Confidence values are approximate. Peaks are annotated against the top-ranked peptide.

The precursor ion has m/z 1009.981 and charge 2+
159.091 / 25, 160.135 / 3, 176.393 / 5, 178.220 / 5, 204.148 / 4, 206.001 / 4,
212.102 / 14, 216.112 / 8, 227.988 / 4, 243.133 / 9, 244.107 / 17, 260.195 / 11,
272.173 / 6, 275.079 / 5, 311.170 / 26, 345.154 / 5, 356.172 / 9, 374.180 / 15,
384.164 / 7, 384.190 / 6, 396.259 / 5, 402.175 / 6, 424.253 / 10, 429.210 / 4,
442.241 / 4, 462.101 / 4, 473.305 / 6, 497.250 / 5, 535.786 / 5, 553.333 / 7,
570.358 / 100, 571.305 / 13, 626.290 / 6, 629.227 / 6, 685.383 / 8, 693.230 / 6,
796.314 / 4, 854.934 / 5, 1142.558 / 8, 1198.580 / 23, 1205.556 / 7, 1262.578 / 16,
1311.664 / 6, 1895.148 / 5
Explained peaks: y(2) at 260.195, y(4) at 473.305, y(5) at 570.358, y(6) at 685.383, y(11) at 1205.556, y(12) at 1262.578, b(4) at 402.175, y(5)-NH3 at 553.333, y(12)-CH4SO at 1198.580, y(13)-CH4SO at 1311.664, b(4)-H2O at 384.164, b(5)-H2O at 497.250, b(6)-H2O at 626.290, a(4) at 374.180, internal PN at 212.102, internal GW-CO at 216.112, internal LE at 243.133, internal GW at 244.107, internal GGC(cam) at 275.079, internal PNV at 311.170, internal TGW at 345.154, internal PNVL at 424.253, internal WLE at 429.210, imm(W) at 159.091
Likeliest peptide: GTGWLEIGGC(cam)GM(ox)VDPNVLK - very likely
Chemical formula: C87H139N23O28S2 | Explained intensity: 76% | Cleavages seen: 7 of 18 | Order not shown by the fragments: G1-W4, L5-I7, G9-V13, N16-V17, L18-K19

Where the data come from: In terms of species, the sample is from Flavobacterium johnsoniae UW101. The sample: strain: UW101; material: soluble fraction; extract: SDS-PAGE gel bands, trypsin digest. The enzyme used for digestion was trypsin. Data were collected on Orbitrap Fusion Lumos.